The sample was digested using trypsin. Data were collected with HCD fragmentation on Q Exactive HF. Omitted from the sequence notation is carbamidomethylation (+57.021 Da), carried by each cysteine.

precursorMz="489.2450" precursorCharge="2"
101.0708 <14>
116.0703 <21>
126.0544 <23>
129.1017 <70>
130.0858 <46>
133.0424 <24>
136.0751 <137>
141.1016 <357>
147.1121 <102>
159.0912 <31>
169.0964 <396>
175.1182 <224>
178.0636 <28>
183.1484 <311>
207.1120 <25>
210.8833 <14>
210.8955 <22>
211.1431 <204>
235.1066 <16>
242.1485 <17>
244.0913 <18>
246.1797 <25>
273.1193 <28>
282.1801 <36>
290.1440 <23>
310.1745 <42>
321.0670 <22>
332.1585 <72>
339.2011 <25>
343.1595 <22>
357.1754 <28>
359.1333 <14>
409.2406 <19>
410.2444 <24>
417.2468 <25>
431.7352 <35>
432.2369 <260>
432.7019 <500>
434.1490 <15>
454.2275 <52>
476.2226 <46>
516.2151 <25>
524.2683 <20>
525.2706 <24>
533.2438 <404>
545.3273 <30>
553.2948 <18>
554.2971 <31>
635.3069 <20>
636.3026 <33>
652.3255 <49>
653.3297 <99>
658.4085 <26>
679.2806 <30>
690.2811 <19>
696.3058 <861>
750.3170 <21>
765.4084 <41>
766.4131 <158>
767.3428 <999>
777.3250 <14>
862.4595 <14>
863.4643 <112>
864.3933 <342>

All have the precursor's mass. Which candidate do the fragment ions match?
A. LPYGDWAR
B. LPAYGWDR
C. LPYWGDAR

LPAYGWDR, listed as B.

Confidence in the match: firm
Interpreted peaks: 136.0751 [immonium Y] | 141.1016 [PA-CO internal] | 159.0912 [immonium W] | 169.0964 [PA internal] | 175.1182 [y1] | 183.1484 [a2] | 207.1120 [AY-CO internal] | 211.1431 [b2] | 235.1066 [AY internal] | 273.1193 [y2-NH3] | 282.1801 [b3] | 290.1440 [y2] | 332.1585 [PAY internal] | 359.1333 [GWD internal] | 432.7019 [y7++] | 476.2226 [y3] | 516.2151 [y4-NH3] | 533.2438 [y4] | 679.2806 [y5-NH3] | 690.2811 [PAYGWD internal] | 696.3058 [y5] | 750.3170 [y6-NH3] | 767.3428 [y6] | 864.3933 [y7]